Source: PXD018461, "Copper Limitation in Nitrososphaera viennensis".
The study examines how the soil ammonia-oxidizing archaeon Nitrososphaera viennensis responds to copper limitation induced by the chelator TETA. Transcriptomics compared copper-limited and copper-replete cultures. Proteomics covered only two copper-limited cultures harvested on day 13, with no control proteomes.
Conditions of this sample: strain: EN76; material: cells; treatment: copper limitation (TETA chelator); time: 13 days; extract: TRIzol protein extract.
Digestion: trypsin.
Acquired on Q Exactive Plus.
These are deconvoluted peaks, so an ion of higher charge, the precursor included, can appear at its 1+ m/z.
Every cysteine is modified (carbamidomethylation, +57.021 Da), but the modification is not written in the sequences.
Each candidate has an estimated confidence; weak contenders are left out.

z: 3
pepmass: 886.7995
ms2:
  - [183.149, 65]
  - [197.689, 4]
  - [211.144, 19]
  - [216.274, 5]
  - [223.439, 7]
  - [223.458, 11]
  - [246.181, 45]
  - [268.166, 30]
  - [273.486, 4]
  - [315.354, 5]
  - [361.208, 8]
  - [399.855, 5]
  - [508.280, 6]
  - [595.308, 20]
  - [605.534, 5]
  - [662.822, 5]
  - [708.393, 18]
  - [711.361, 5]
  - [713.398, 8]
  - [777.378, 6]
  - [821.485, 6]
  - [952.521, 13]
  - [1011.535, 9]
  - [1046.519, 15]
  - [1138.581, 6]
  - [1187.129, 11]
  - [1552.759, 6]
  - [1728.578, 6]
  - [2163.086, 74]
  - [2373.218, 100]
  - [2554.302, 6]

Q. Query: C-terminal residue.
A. It is lysine (K).

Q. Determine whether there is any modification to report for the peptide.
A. No, none to report.

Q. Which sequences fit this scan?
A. ATIPIADENSRLYYVMLLSFDVK
Probability: 99%

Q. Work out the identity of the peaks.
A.
246.181 y2
361.208 y3
508.280 y4
595.308 y5
708.393 y6
821.485 y7
952.521 y8
1046.519 y17++
2163.086 y18
1138.581 y19++
2373.218 y20
1187.129 y20++
268.166 b3-H2O
183.149 internal IP-CO
211.144 internal IP